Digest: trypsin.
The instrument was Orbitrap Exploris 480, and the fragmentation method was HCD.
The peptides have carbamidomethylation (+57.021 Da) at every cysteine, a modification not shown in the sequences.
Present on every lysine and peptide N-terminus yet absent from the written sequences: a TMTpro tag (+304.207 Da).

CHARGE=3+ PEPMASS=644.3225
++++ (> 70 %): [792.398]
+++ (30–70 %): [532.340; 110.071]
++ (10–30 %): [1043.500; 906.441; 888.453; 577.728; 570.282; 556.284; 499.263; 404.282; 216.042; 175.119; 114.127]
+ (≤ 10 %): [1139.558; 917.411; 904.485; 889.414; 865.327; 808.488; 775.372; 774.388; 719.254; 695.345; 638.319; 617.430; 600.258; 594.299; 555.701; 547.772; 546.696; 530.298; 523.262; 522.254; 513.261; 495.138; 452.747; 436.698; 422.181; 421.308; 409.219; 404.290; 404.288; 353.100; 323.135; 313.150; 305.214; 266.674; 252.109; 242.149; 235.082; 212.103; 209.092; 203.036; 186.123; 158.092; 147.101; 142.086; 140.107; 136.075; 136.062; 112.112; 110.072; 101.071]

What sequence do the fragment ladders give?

The precursor m/z of 644.3225 at charge 3+ translates to a neutral mass of 1929.946 Da.

y ions: C-terminus first, starting mass water plus a proton (19.018):
y1 175.119: +156.101 = R
y3 409.219: +234.100 = a gap, perhaps A + Y, or F + S, or H + P
y4 523.262: +114.043 = N
y5 594.299: +71.037 = A
y6 695.345: +101.046 = T
y7 792.398: +97.053 = P
y8 906.441: +114.043 = N
y9 1043.500: +137.059 = H
From the last y ion to the whole peptide (MH+): 887.45 = unidentified residues

The b series goes from the N-terminus, and its starting value is a proton (1.007):
b1 404.282: +403.275 = V with the terminal +304.21
b2 532.340: +128.058 = Q
b ion 888.453: +356.113 = unidentified residues
b ion 1139.558: +251.105 = a gap, perhaps H + N

From these steps alone: VQ<356.113>HNPTAN<234.100>R.

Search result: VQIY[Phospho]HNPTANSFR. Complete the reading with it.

356.113 Da is IY[Phospho], whose residues add up to 356.114.
234.100 Da is SF, whose residues add up to 234.100.
Its calculated mass is 1929.942 Da, and the precursor gives 1929.946.

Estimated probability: 99%
Matched peaks:
101.071: imm Q
110.071: imm H
136.075: imm Y
158.092: y1-NH3
175.119: y1
212.103: internal NP
216.042: imm Y(ph)
242.149: internal QI
252.109: internal HN
305.214: intact tag
313.150: internal NPT
404.282: b1
409.219: y3
495.138: internal Y[Phospho]HN
513.261: b5++
522.254: y9++
523.262: y4
532.340: b2
570.282: b6++
594.299: y5
617.430: a3
638.319: precursor-H2O+++
695.345: y6
774.388: y7-H2O
775.372: y7-NH3
792.398: y7
888.453: b4
889.414: y8-NH3
906.441: y8
1043.500: y9
1139.558: b6